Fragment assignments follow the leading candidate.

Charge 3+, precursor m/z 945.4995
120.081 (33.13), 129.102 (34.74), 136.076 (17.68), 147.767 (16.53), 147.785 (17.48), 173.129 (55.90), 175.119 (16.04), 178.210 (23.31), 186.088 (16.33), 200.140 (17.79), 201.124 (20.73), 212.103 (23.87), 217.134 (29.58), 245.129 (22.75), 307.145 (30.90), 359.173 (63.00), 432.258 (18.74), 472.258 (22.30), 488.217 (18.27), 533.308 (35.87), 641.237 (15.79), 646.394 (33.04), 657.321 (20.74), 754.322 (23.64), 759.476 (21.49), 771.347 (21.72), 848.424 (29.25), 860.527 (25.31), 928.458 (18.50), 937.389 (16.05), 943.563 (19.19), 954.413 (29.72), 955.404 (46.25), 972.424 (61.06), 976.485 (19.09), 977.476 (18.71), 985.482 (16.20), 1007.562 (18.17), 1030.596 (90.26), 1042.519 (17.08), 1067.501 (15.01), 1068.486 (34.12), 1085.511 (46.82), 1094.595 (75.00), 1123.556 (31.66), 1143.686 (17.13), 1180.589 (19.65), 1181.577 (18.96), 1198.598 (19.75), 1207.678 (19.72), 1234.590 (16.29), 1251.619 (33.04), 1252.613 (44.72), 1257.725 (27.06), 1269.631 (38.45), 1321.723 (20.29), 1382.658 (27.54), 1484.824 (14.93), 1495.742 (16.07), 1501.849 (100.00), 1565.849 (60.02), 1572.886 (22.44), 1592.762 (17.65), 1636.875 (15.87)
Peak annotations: y(1) = 175.12, y(4) = 432.26, y(5) = 533.31, y(6) = 646.39, y(7) = 759.48, y(8) = 860.53, y(9) = 1007.56, y(10) = 1094.60, y(11) = 1207.68, y(12) = 1321.72, y(14) = 1565.85, y(15) = 1636.88, b(6) = 771.35, b(8) = 972.42, b(9) = 1085.51, b(10) = 1198.60, b(11) = 1269.63, y(9)-CH4SO = 943.56, y(10)-CH4SO = 1030.60, y(11)-CH4SO = 1143.69, y(12)-CH4SO = 1257.73, y(14)-CH4SO = 1501.85, y(15)-CH4SO = 1572.89, b(5)-NH3 = 641.24, b(6)-NH3 = 754.32, b(8)-H2O = 954.41, b(8)-NH3 = 955.40, b(9)-H2O = 1067.50, b(9)-NH3 = 1068.49, b(10)-H2O = 1180.59, b(10)-NH3 = 1181.58, b(11)-H2O = 1251.62, b(11)-NH3 = 1252.61, b(13)-H2O = 1495.74, internal-LS-CO = 173.13, internal-LS = 201.12, internal-PF-CO = 217.13, internal-PF = 245.13, internal-PFN = 359.17, internal-PFNI = 472.26, immonium F = 120.08, immonium Y = 136.08
Peptide: QHYDNLSNILAPFNISM(ox)TLLTGSLR
Certainty: highly likely, 90%
Next best: none close
Modifications: oxidation on M17
Error: +11.8 ppm
Matched intensity: 75%
Observed mass: 2833.477 Da
Order not fixed by the main ion series: Q1-L6, S7-N8, P12-F13, G22-L24

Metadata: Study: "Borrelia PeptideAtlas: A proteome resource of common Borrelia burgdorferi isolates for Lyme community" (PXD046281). The sample comes from Borreliella burgdorferi. The sample: run type: fraction series; strain: B31-5A4; extract: total proteome, high pH reversed-phase fractionation; fraction: fraction 7.